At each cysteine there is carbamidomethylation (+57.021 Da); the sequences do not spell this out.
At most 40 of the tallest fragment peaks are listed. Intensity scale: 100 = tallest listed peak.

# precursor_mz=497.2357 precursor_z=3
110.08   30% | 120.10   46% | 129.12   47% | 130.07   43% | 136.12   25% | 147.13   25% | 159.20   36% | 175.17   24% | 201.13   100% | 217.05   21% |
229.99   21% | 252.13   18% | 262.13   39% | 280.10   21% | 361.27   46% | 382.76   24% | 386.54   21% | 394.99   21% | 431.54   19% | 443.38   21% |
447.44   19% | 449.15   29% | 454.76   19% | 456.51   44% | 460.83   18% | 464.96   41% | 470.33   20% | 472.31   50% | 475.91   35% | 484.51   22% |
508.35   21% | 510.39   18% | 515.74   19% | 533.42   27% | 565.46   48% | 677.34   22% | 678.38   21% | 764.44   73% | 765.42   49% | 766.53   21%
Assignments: y1 +K (147.13), y6^2 (386.54), y8^2 +GN (472.31), y9^2 +W (565.46), b2 +M[+15.9949]N (262.13), b3 +V (361.27), y1-18 (129.12), b9-18^2 (533.42), a1 (120.10), Imm-H (110.08), Imm-W (159.20)
Candidate: M[+15.9949]NVWGNHDLLM[+15.9949]K
Reliability: 0.99
Close rivals: none in contention
Mods: oxidation on M1 and oxidation on M11
Calculated monoisotopic mass: 1488.6854 Da
Precursor error: -0.1 ppm
Explained intensity: 33%
From protein: Cytochrome C oxidase subunit IIa, putative (TGME49_226590, S8EUP1)
Location: 230-241
Species: Toxoplasma gondii

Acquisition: Species: Toxoplasma gondii. Enzyme: trypsin. The instrument used was Orbitrap Eclipse. Fragment masses are of low resolution, good to about 0.5 m/z.